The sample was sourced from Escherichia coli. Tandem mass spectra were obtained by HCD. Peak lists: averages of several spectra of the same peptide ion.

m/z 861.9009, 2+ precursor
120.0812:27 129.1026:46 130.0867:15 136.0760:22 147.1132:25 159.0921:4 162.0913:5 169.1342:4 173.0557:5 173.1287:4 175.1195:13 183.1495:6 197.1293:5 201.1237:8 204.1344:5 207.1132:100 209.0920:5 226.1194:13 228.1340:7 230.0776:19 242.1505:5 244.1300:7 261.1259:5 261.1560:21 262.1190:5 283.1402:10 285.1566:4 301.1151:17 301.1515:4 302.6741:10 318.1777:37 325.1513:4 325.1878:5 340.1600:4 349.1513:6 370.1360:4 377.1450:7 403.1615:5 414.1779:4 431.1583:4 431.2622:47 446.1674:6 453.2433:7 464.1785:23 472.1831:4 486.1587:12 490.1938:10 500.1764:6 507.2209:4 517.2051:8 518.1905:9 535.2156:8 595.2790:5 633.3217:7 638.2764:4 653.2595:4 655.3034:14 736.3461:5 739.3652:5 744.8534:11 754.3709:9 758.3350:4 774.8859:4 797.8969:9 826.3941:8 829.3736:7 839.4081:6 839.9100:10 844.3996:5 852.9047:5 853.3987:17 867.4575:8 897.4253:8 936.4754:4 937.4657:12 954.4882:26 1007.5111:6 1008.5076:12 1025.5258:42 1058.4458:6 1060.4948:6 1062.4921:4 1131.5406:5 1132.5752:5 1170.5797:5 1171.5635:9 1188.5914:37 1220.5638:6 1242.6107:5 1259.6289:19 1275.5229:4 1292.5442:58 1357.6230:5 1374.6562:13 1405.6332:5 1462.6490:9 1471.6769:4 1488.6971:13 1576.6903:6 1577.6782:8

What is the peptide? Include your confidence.
SFNDAYASLVSDIGNK, carrying a sodium ion in place of a proton (+21.982 Da) at an undetermined site, probability 99%

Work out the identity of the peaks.
120.0812 [Imm-F], 129.1026 [y1-H2O], 130.0867 [y1-NH3], 136.0760 [Imm-Y], 147.1132 [y1], 173.1287 [SL-CO internal], 201.1237 [SL internal], 207.1132 [a2], 230.0776 [ND internal], 244.1300 [y2-NH3], 261.1560 [y2], 262.1190 [FN internal], 285.1566 [IGN internal], 301.1151 [NDA internal], 301.1515 [y3-NH3], 318.1777 [y3], 349.1513 [b3], 377.1450 [FND internal], 431.2622 [y4], 446.1674 [b4-H2O], 464.1785 [b4], 507.2209 [a5], 517.2051 [b5-H2O], 518.1905 [b5-NH3], 535.2156 [b5], 638.2764 [y6-NH3], 655.3034 [y6], 744.8534 [y14++], 754.3709 [y7], 852.9047 [precursor-H2O++], 867.4575 [y8], 936.4754 [y9-H2O], 937.4657 [y9-NH3], 954.4882 [y9], 1007.5111 [y10-H2O], 1008.5076 [y10-NH3], 1025.5258 [y10], 1170.5797 [y11-H2O], 1171.5635 [y11-NH3], 1188.5914 [y11], 1242.6107 [y12-NH3], 1259.6289 [y12], 1275.5229 [b12-NH3], 1292.5442 [b12], 1357.6230 [y13-NH3], 1374.6562 [y13], 1405.6332 [b13], 1462.6490 [b14], 1471.6769 [y14-NH3], 1488.6971 [y14], 1576.6903 [b15], 1577.6782 [b15 isotope]

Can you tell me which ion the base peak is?
Identity of m/z 207.1132: a2 - the first 2 residues (SF), charge 1+, minus CO.

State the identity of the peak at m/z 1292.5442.
m/z 1292.5442 is assigned as b12, that is, the first 12 residues (SFNDAYASLVSD), charge 1+.